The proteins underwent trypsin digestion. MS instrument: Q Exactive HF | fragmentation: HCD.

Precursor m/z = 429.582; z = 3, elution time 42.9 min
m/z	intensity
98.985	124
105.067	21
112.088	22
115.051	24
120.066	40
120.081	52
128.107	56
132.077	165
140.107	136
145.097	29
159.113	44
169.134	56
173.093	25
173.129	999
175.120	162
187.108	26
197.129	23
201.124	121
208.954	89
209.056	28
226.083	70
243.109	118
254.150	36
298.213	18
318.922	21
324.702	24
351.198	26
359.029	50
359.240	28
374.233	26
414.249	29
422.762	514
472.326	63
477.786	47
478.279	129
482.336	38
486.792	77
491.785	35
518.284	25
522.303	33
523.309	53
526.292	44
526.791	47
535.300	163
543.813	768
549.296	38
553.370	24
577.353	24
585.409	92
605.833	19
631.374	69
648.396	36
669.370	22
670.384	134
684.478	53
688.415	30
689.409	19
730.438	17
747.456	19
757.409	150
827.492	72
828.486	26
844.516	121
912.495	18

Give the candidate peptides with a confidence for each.
  SINQPVAFVRR 0.99

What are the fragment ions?
| m/z | ion |
|---|---|
| 112.088 | imm. R-NH3 |
| 120.081 | imm. F |
| 169.134 | internal PV-CO |
| 173.129 | a2 |
| 175.120 | y1 |
| 197.129 | internal PV |
| 201.124 | b2 |
| 243.109 | internal NQ |
| 324.702 | y5++ |
| 374.233 | y6++ |
| 414.249 | y7-NH3++ |
| 422.762 | y7++ |
| 478.279 | y8-NH3++ |
| 486.792 | y8++ |
| 535.300 | y9-NH3++ |
| 543.813 | y9++ |
| 577.353 | y4 |
| 631.374 | y5-NH3 |
| 648.396 | y5 |
| 730.438 | y6-NH3 |
| 827.492 | y7-NH3 |
| 844.516 | y7 |

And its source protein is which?
SRA stem-loop-interacting RNA-binding protein, mitochondrial (SLIRP, Q9GZT3), residues 15 to 25.

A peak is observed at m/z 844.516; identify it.
The ion at m/z 844.516 is y7, corresponding to the last 7 residues (PVAFVRR), charge 1+.

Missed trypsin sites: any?
Missed after R10; count 1.

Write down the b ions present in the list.
b2.